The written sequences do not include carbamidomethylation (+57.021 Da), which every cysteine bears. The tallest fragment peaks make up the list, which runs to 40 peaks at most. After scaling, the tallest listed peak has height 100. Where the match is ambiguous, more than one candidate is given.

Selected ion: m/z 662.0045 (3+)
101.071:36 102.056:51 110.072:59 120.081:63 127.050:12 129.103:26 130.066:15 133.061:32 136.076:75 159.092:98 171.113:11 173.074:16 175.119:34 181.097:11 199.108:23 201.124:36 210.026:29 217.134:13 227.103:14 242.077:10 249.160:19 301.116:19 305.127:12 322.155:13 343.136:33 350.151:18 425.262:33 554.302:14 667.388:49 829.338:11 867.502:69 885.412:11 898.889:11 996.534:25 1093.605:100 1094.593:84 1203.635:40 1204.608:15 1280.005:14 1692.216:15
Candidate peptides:
  NGEWYLQPESLLEHIR, 0.99
Precursor mass error: +3.3 ppm; Intensity explained: 65%; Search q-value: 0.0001; From protein: D-alanine--D-alanine ligase (ddl, A0AA87NQE6); Measured neutral mass: 1982.992 Da; Residues the ladder does not order: N1-E3, W4-Q7, S10-L11, H14-I15
Explained peaks:
175.119 → y1
425.262 → y3
554.302 → y4
667.388 → y5
867.502 → y7
996.534 → y8
1093.605 → y9
301.116 → b3
1203.635 → y10-H2O
1204.608 → y10-NH3
199.108 → internal PE-CO
201.124 → internal SL
227.103 → internal PE
322.155 → internal WY-CO
350.151 → internal WY
101.071 → imm(Q)
102.056 → imm(E)
110.072 → imm(H)
136.076 → imm(Y)
159.092 → imm(W)

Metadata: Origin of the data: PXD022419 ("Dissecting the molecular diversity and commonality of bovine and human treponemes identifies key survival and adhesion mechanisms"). Recorded for this sample: material: cell pellet. The proteins had been digested by trypsin. The experiment used Q Exactive as its mass spectrometer.